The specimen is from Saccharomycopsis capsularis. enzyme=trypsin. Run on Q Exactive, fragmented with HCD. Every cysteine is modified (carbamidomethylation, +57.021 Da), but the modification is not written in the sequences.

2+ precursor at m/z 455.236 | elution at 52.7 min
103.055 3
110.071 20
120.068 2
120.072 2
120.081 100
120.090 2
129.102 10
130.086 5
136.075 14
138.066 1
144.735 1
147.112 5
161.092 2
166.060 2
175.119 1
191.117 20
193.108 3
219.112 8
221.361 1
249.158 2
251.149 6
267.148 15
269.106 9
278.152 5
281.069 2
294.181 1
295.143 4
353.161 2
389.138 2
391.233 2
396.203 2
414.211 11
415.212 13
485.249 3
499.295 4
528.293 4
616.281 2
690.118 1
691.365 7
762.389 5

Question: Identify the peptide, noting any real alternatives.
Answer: FAYLHMK
Match confidence: 99%
Runners-up: n/a

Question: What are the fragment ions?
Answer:
120.081: imm. F
191.117: a2+
110.071: imm. H
136.075: imm. Y
415.212: y3+
414.211: internal YLH
129.102: y1-H2O+
269.106: internal HM
219.112: b2+
691.365: y5+
251.149: internal LH
147.112: y1+
762.389: y6+
130.086: y1-NH3+
278.152: y2+
528.293: y4+
485.249: internal AYLH